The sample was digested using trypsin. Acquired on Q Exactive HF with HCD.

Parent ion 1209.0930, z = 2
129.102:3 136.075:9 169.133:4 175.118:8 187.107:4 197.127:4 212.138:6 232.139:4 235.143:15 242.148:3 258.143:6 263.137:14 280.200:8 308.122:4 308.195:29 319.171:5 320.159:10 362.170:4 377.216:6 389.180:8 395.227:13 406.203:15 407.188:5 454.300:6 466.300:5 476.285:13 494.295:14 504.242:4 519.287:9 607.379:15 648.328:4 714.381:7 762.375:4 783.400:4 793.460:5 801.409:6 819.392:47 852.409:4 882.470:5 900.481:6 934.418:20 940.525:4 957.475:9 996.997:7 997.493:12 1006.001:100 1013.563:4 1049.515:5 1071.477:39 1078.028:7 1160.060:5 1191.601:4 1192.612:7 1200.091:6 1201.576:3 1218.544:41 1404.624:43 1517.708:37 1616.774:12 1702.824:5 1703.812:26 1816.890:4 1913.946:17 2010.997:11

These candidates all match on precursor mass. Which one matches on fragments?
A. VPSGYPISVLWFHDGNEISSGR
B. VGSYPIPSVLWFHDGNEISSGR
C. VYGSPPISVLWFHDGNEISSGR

Option C: VYGSPPISVLWFHDGNEISSGR. b and y ions that find a matching peak: 25 for A, 26 for B and 31 for C.

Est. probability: 0.99
Assignments:
ion	m/z
Y immonium	136.075
y1	175.118
internal SV	187.107
y2	232.139
a2	235.143
b2	263.137
internal YGS	308.122
internal PPI	308.195
y3	319.171
b3	320.159
b4-H2O	389.180
internal SPPI	395.227
y4	406.203
b4	407.188
internal PPISV	494.295
b5	504.242
y5	519.287
internal PPISVL	607.379
y6	648.328
b7	714.381
y7	762.375
b8-H2O	783.400
b8	801.409
y8	819.392
y15++	852.409
b9-H2O	882.470
b9	900.481
y9	934.418
y17++	957.475
y18-H2O++	996.997
b18-H2O++	997.493
y18++	1006.001
b10	1013.563
y19++	1049.515
y10	1071.477
y20++	1078.028
precursor-H2O++	1200.091
y11	1218.544
y12	1404.624
y13	1517.708
y14	1616.774
y15	1703.812
y16	1816.890
y17	1913.946
y18	2010.997